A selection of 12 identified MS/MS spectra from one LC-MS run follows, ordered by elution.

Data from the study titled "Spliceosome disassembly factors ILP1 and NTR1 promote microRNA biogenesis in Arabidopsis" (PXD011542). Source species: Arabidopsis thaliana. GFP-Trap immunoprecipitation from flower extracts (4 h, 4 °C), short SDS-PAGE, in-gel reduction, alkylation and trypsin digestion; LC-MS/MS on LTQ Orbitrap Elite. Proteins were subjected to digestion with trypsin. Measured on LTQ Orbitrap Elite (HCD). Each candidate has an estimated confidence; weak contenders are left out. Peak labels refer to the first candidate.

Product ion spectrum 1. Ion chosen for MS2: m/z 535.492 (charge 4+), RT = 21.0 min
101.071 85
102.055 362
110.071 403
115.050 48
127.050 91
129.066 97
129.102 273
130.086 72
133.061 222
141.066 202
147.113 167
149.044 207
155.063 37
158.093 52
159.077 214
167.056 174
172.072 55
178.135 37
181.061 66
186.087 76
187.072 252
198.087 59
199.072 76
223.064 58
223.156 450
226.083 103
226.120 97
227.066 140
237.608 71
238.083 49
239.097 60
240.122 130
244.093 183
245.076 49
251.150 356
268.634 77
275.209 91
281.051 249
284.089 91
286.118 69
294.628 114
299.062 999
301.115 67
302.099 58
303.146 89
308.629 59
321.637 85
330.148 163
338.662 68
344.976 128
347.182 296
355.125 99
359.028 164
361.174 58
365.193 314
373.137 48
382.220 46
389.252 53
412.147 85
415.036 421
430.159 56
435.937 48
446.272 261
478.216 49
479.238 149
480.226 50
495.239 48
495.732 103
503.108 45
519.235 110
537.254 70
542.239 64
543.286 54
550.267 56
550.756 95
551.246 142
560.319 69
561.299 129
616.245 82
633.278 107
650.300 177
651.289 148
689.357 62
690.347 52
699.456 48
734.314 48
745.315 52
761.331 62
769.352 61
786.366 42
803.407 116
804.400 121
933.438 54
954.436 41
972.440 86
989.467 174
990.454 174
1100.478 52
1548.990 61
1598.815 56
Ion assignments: 147.11 is y1 +K, 275.21 is y2 +K, 389.25 is y3 +N, 446.27 is y4 +G, 560.32 is y5 +N, 689.36 is y6 +E, 803.41 is y7 +N, 989.47 is y9 +GE, 495.24 is y9^2+, 251.15 is b2 +HI, 365.19 is b3 +N, 479.24 is b4 +N, 240.12 is b4^2+, 268.63 is b5^2+ +G, 650.30 is b6 +N, 361.17 is b7^2+ +A, 129.10 is y1-18, 130.09 is y1-17, 543.29 is y5-17, 786.37 is y7-17, 972.44 is y9-17, 550.27 is y10-18^2+, 550.76 is y10-17^2+, 347.18 is b3-18, 519.24 is b5-17, 633.28 is b6-17, 761.33 is b8-17, 223.16 is a2, 284.09 is internal-GED-18, 286.12 is internal-NNG, 301.12 is internal-DQG, 302.10 is internal-GED, 355.13 is internal-EDQ-18, 373.14 is internal-EDQ, 430.16 is internal-GEDQ, 101.07 is imm(Q), 102.06 is imm(E), 110.07 is imm(H)
Putative peptide: HINNGNAGEDQGENENGNKK
Probability: 0.99
Other contenders: nothing close

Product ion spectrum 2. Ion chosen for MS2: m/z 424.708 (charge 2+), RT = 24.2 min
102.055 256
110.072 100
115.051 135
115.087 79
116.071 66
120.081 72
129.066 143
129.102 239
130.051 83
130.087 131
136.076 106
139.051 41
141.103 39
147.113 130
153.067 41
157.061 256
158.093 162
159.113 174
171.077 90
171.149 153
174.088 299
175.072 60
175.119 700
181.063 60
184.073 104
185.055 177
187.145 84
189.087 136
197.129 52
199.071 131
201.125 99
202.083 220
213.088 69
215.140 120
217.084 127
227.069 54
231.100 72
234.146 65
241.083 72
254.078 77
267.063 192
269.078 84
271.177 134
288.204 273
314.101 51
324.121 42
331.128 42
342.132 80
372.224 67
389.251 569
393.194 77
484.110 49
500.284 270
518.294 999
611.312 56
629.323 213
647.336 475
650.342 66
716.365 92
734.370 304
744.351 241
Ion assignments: 175.12 is y1 +R, 288.20 is y2 +L, 389.25 is y3 +T, 518.29 is y4 +E, 647.34 is y5 +E, 734.37 is y6 +S, 202.08 is b2 +NS, 331.13 is b3 +E, 158.09 is y1-17, 271.18 is y2-17, 372.22 is y3-17, 500.28 is y4-18, 629.32 is y5-18, 716.37 is y6-18, 184.07 is b2-18, 185.06 is b2-17, 314.10 is b3-17, 174.09 is a2, 187.15 is internal-TL-28, 189.09 is internal-SE-28, 197.13 is internal-TL-18, 199.07 is internal-SE-18, 213.09 is internal-ET-18, 215.14 is internal-TL, 217.08 is internal-SE, 231.10 is internal-ET, 102.06 is imm(E)
Putative peptide: NSEETLR
Probability: 0.99
Other contenders: nothing close

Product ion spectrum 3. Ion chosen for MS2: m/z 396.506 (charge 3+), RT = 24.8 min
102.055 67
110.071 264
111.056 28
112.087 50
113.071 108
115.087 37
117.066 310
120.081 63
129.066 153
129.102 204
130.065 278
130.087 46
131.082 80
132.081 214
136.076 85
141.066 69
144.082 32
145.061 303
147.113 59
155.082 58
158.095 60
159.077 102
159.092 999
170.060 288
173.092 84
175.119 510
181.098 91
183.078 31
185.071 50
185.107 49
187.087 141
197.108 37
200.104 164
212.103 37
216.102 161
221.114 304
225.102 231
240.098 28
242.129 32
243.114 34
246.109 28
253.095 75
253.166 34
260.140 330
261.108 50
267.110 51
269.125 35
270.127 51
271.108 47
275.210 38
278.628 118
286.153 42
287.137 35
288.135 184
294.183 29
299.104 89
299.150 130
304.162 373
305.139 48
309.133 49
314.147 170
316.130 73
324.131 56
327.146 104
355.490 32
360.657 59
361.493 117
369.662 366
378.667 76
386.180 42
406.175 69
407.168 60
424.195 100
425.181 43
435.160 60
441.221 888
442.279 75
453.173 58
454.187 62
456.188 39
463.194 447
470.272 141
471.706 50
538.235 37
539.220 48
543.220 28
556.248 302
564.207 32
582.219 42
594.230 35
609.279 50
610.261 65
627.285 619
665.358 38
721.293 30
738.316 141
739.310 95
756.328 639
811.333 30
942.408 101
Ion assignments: 175.12 is y1 +R, 304.16 is y2 +E, 441.22 is y3 +H, 221.11 is y3^2+, 556.25 is y4 +D, 278.63 is y4^2+, 627.29 is y5 +A, 314.15 is y5^2+, 756.33 is y6 +E, 378.67 is y6^2+, 942.41 is y7 +W, 471.71 is y7^2+, 145.06 is b2 +SG, 246.11 is b3 +T, 158.10 is y1-17, 286.15 is y2-18, 287.14 is y2-17, 424.20 is y3-17, 538.24 is y4-18, 539.22 is y4-17, 609.28 is y5-18, 610.26 is y5-17, 305.14 is y5-18^2+, 738.32 is y6-18, 369.66 is y6-18^2+, 463.19 is y7-17^2+, 543.22 is b5-18, 117.07 is a2, 131.08 is internal-GT-28, 141.07 is internal-GT-18, 159.08 is internal-GT, 253.10 is internal-DH, 260.14 is internal-TW-28, 267.11 is internal-HE, 288.14 is internal-TW, 316.13 is internal-WE, 324.13 is internal-ADH, 453.17 is internal-EADH, 102.06 is imm(E), 110.07 is imm(H), 112.09 is imm(R-17), 159.09 is imm(W)
Putative peptide: SGTWEADHER
Probability: 0.99
Other contenders: nothing close

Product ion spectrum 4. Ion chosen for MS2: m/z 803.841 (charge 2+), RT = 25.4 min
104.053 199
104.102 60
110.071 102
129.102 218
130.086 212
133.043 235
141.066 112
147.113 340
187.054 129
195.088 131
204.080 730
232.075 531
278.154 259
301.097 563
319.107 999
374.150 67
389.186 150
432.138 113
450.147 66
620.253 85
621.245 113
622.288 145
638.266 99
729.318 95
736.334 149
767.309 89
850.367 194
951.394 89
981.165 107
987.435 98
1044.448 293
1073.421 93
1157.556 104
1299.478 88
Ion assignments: 147.11 is y1 +K, 278.15 is y2 +M, 622.29 is y5 +SQE, 736.33 is y6 +N, 850.37 is y7 +N, 987.44 is y8 +H, 1044.45 is y9 +G, 1157.56 is y10 +I, 232.08 is b2 +C(cam)A, 319.11 is b3 +S, 450.15 is b4 +M, 620.25 is b6 +IG, 129.10 is y1-18, 130.09 is y1-17, 389.19 is y3-18, 301.10 is b3-18, 432.14 is b4-18, 133.04 is a1, 204.08 is a2, 195.09 is internal-GH, 104.05 is imm(M), 110.07 is imm(H)
Putative peptide: C(cam)ASMIGHNNSQEMK
Probability: 0.99
Other contenders: nothing close

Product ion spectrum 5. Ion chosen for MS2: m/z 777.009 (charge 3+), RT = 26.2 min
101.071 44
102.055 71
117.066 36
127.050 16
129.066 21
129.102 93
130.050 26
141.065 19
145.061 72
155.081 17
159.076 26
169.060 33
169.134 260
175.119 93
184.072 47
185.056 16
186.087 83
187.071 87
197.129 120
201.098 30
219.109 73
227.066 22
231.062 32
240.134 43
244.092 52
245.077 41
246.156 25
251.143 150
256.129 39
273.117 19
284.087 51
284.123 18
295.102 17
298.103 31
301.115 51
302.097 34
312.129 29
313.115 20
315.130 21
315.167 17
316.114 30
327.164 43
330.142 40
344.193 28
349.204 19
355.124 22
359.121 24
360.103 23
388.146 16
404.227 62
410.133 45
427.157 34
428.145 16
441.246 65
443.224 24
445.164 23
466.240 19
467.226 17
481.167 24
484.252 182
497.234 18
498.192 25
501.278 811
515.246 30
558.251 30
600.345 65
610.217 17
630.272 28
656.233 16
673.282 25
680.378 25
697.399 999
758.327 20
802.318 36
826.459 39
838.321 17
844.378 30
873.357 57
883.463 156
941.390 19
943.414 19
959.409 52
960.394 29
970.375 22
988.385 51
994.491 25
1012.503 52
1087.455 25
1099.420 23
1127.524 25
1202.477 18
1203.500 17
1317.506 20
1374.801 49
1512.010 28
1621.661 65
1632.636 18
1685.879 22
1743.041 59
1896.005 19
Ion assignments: 175.12 is y1 +R, 246.16 is y2 +A, 404.23 is y4 +GT, 501.28 is y5 +P, 251.14 is y5^2+, 600.35 is y6 +V, 697.40 is y7 +P, 349.20 is y7^2+, 883.46 is y9 +GE, 1012.50 is y10 +E, 1127.52 is y11 +D, 145.06 is b2 +GS, 330.14 is b4 +GQ, 445.16 is b5 +D, 844.38 is b9, 959.41 is b10 +D, 1087.46 is b11 +Q, 1202.48 is b12 +D, 1317.51 is b13 +D, 1632.64 is b16 +EGE, 484.25 is y5-17, 680.38 is y7-17, 994.49 is y10-18, 127.05 is b2-18, 184.07 is b3-18, 312.13 is b4-18, 313.12 is b4-17, 427.16 is b5-18, 428.15 is b5-17, 498.19 is b6-18, 941.39 is b10-18, 117.07 is a2, 141.07 is internal-GT-18, 155.08 is internal-PG, 159.08 is internal-GT, 169.13 is internal-PV-28, 186.09 is internal-GQ, 187.07 is internal-DA, 197.13 is internal-PV, 227.07 is internal-DE-18, 231.06 is internal-DD, 244.09 is internal-QD, 245.08 is internal-DE, 256.13 is internal-PGT, 273.12 is internal-SGQ, 284.09 is internal-DEG-18, 284.12 is internal-GEP, 298.10 is internal-DAE-18, 301.12 is internal-GQD, 302.10 is internal-DEG, 315.13 is internal-QDA, 315.17 is internal-KAD, 316.11 is internal-DAE, 327.16 is internal-PGTA, 359.12 is internal-DQD, 360.10 is internal-DDE, 388.15 is internal-SGQD, 443.22 is internal-KADQ, 101.07 is imm(Q), 102.06 is imm(E)
Putative peptide: GSGQDAEKADQDDEGEPVPGTAR
Probability: 0.99
Other contenders: nothing close

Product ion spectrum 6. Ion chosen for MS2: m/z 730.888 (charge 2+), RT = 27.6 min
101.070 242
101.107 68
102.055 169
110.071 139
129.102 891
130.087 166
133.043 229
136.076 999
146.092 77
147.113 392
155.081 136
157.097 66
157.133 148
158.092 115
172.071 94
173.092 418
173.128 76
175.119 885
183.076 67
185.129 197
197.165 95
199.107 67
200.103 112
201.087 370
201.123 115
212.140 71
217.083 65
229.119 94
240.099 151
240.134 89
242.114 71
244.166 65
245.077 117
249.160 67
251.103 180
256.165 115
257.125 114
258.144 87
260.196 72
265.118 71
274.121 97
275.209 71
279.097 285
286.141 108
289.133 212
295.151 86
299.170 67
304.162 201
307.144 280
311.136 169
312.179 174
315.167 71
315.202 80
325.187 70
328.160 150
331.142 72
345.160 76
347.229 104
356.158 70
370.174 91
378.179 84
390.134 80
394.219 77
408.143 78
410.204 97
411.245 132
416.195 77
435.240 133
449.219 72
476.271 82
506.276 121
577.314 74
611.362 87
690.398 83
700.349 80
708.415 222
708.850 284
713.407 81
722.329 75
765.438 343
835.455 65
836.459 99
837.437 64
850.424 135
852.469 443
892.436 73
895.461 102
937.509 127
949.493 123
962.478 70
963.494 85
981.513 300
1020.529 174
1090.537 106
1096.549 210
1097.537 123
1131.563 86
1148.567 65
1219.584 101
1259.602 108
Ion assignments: 147.11 is y1 +K, 275.21 is y2 +K, 435.24 is y3 +C(cam), 506.28 is y4 +A, 577.31 is y5 +A, 690.40 is y6 +L, 850.42 is y7 +C(cam), 949.49 is y8 +V, 1020.53 is y9 +A, 185.13 is b2 +LA, 129.10 is y1-18, 130.09 is y1-17, 1131.56 is y10-17, 157.13 is a2, 101.07 is imm(Q), 101.11 is imm(K), 133.04 is imm(C(cam))
Putative peptide: LAQQAVC(cam)LAAC(cam)KK
Probability: 0.90
Other contenders: nothing close

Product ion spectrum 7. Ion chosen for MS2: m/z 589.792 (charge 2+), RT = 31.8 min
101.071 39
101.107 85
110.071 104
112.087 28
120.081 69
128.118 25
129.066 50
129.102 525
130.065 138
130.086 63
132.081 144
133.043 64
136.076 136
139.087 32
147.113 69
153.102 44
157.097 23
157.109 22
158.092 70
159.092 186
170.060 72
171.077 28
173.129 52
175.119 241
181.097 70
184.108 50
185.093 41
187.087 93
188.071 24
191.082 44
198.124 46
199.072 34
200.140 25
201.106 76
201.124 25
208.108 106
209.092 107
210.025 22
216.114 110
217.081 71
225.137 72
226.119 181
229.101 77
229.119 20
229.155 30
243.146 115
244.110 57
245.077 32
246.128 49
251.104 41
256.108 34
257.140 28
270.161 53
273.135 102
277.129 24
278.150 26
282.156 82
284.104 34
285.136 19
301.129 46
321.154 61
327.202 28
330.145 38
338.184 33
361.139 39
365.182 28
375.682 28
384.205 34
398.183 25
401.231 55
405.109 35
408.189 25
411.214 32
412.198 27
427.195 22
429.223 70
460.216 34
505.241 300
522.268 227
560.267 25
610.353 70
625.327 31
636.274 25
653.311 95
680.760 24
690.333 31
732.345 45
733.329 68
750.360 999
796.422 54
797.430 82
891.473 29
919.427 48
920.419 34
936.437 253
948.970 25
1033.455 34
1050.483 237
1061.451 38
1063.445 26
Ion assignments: 175.12 is y1 +R, 338.18 is y2 +Y, 522.27 is y4 +PS, 653.31 is y5 +M, 750.36 is y6 +P, 375.68 is y6^2+, 936.44 is y7 +W, 1050.48 is y8 +N, 243.15 is b2 +KN, 429.22 is b3 +W, 157.11 is y1-18, 158.09 is y1-17, 321.15 is y2-17, 408.19 is y3-17, 505.24 is y4-17, 636.27 is y5-17, 732.35 is y6-18, 733.33 is y6-17, 919.43 is y7-17, 460.22 is y7-17^2+, 1033.46 is y8-17, 225.14 is b2-18, 226.12 is b2-17, 411.21 is b3-18, 412.20 is b3-17, 101.11 is a1, 401.23 is a3, 157.10 is internal-PS-28, 185.09 is internal-PS, 201.11 is internal-PM-28, 229.10 is internal-PM, 251.10 is internal-SY, 273.14 is internal-NW-28, 301.13 is internal-NW, 398.18 is internal-NWP, 112.09 is imm(R-17), 136.08 is imm(Y), 159.09 is imm(W)
Putative peptide: KNWPMPSYR
Probability: 0.99
Other contenders: nothing close

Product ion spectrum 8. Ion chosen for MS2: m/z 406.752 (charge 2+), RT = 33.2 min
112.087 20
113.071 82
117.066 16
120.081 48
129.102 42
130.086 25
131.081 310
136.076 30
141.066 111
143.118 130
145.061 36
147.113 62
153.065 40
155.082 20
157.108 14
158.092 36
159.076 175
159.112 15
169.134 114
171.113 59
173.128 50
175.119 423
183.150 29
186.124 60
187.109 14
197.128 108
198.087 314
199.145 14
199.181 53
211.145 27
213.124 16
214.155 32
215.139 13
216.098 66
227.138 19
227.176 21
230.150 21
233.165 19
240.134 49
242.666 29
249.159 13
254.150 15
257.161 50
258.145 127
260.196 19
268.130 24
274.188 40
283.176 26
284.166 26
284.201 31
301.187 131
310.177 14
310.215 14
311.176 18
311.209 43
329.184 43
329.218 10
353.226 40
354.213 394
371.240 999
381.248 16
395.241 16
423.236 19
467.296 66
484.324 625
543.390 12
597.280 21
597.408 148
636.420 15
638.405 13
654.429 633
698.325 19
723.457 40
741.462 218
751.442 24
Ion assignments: 175.12 is y1 +R, 274.19 is y2 +V, 371.24 is y3 +P, 484.32 is y4 +L, 242.67 is y4^2+, 597.41 is y5 +L, 654.43 is y6 +G, 741.46 is y7 +S, 159.08 is b2 +AS, 216.10 is b3 +G, 329.18 is b4 +L, 157.11 is y1-18, 158.09 is y1-17, 257.16 is y2-17, 354.21 is y3-17, 467.30 is y4-17, 723.46 is y7-18, 141.07 is b2-18, 198.09 is b3-18, 131.08 is a2, 301.19 is a4, 117.07 is internal-SG-28, 143.12 is internal-GL-28, 145.06 is internal-SG, 169.13 is internal-PV-28, 171.11 is internal-GL, 183.15 is internal-LP-28, 197.13 is internal-PV, 199.18 is internal-LL-28, 211.15 is internal-LP, 227.18 is internal-LL, 240.13 is internal-SGL-18, 258.15 is internal-SGL, 310.22 is internal-LPV, 381.25 is internal-GLLP, 112.09 is imm(R-17)
Putative peptide: ASGLLPVR
Probability: 0.99
Other contenders: nothing close

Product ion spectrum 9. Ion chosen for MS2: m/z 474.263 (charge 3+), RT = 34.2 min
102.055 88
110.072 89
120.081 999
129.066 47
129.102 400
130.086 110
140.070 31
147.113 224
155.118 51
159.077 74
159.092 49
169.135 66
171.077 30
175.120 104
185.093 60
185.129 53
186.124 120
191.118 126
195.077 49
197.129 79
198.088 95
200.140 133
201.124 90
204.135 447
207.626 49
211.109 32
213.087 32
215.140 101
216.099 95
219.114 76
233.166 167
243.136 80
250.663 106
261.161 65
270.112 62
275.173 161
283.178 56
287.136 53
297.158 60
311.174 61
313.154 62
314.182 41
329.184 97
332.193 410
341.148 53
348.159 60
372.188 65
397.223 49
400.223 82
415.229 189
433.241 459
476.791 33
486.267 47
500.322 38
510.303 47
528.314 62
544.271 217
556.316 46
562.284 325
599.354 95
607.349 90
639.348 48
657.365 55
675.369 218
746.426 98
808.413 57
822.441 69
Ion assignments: 147.11 is y1 +K, 204.14 is y2 +G, 275.17 is y3 +A, 332.19 is y4 +G, 433.24 is y5 +T, 562.28 is y6 +E, 675.37 is y7 +L, 822.44 is y8 +F, 200.14 is b2 +AK, 314.18 is b3 +N, 415.23 is b4 +T, 528.31 is b5 +I, 599.35 is b6 +A, 746.43 is b7 +F, 129.10 is y1-18, 130.09 is y1-17, 186.12 is y2-18, 544.27 is y6-18, 657.37 is y7-18, 329.18 is y7-18^2+, 297.16 is b3-17, 397.22 is b4-18, 510.30 is b5-18, 486.27 is b9-17^2+, 500.32 is a5, 129.07 is internal-GA, 159.08 is internal-TG, 185.13 is internal-IA, 191.12 is internal-AF-28, 197.13 is internal-TI-18, 198.09 is internal-NT-18, 215.14 is internal-TI, 216.10 is internal-NT, 219.11 is internal-AF, 233.17 is internal-FL-28, 243.14 is internal-LE, 261.16 is internal-FL, 287.14 is internal-TGAG, 400.22 is internal-NTIA, 102.06 is imm(E), 120.08 is imm(F)
Putative peptide: AKNTIAFLETGAGK
Probability: 0.99
Other contenders: nothing close

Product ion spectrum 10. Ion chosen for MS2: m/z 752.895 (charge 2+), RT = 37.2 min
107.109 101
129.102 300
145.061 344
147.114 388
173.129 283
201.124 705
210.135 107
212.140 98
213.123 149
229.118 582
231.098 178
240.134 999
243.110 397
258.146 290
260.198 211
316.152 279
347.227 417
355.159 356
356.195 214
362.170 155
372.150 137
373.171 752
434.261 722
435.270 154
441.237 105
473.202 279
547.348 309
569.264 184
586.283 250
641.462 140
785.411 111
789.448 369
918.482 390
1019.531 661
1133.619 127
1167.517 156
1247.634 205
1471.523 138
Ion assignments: 147.11 is y1 +K, 260.20 is y2 +L, 347.23 is y3 +S, 434.26 is y4 +S, 547.35 is y5 +L, 789.45 is y7 +NQ, 918.48 is y8 +E, 1019.53 is y9 +T, 1247.63 is y11 +DI, 145.06 is b2 +GS, 258.15 is b3 +L, 373.17 is b4 +D, 129.10 is y1-18, 240.13 is b3-18, 355.16 is b4-18, 173.13 is internal-SL-28, 201.12 is internal-SL, 229.12 is internal-LD, 231.10 is internal-TE, 243.11 is internal-NQ, 316.15 is internal-SLD, 356.20 is internal-NQL, 372.15 is internal-ENQ, 473.20 is internal-TENQ
Putative peptide: GSLDITENQLSSLK
Probability: 0.99
Other contenders: nothing close

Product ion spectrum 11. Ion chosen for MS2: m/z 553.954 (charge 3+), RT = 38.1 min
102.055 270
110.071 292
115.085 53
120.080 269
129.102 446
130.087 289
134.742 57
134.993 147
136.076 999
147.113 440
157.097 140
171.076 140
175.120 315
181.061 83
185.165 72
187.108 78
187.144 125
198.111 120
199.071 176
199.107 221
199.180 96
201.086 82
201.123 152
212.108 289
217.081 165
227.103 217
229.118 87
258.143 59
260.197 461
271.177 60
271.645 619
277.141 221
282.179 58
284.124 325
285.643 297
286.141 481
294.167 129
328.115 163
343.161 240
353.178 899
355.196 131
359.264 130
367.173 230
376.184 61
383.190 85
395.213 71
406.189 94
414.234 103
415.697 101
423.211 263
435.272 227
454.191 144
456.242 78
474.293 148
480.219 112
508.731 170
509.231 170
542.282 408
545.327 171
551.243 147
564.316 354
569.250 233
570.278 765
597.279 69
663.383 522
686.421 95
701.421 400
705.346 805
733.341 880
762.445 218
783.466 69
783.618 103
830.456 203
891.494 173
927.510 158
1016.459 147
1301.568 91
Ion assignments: 147.11 is y1 +K, 260.20 is y2 +L, 359.26 is y3 +V, 474.29 is y4 +D, 545.33 is y5 +A, 701.42 is y7 +GV, 830.46 is y8 +E, 927.51 is y9 +P, 294.17 is b2 +HR, 423.21 is b3 +E, 212.11 is b3^2+, 570.28 is b4 +F, 285.64 is b4^2+, 733.34 is b5 +Y, 367.17 is b5^2+, 415.70 is b6^2+ +P, 480.22 is b7^2+ +E, 1016.46 is b8 +G, 508.73 is b8^2+, 129.10 is y1-18, 130.09 is y1-17, 277.14 is b2-17, 406.19 is b3-17, 395.21 is a3, 542.28 is a4, 705.35 is a5, 157.10 is internal-GV, 199.11 is internal-PE-28, 227.10 is internal-PE, 284.12 is internal-PEG, 286.14 is internal-EGV, 343.16 is internal-GVAD, 383.19 is internal-PEGV, 102.06 is imm(E), 110.07 is imm(H), 120.08 is imm(F), 136.08 is imm(Y), 509.23 is b8^2+ isotope
Putative peptide: HREFYPEGVADVLK
Probability: 0.99
Other contenders: nothing close

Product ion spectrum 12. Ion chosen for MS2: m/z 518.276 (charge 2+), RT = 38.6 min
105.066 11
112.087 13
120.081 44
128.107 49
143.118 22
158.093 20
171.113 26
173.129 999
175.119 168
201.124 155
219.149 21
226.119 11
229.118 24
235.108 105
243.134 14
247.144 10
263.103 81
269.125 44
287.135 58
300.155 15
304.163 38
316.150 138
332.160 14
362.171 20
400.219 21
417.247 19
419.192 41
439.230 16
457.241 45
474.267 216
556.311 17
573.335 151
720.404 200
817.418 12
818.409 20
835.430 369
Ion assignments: 175.12 is y1 +R, 304.16 is y2 +E, 417.25 is y3 +L, 474.27 is y4 +G, 573.34 is y5 +V, 720.40 is y6 +F, 835.43 is y7 +D, 201.12 is b2 +SI, 316.15 is b3 +D, 158.09 is y1-17, 287.14 is y2-17, 400.22 is y3-17, 457.24 is y4-17, 556.31 is y5-17, 817.42 is y7-18, 818.41 is y7-17, 173.13 is a2, 143.12 is internal-GL-28, 171.11 is internal-GL, 219.15 is internal-FV-28, 229.12 is internal-ID, 235.11 is internal-DF-28, 243.13 is internal-LE, 247.14 is internal-FV, 263.10 is internal-DF, 300.16 is internal-GLE, 362.17 is internal-DFV, 419.19 is internal-DFVG, 112.09 is imm(R-17), 120.08 is imm(F)
Putative peptide: SIDFVGLER
Probability: 0.99
Other contenders: nothing close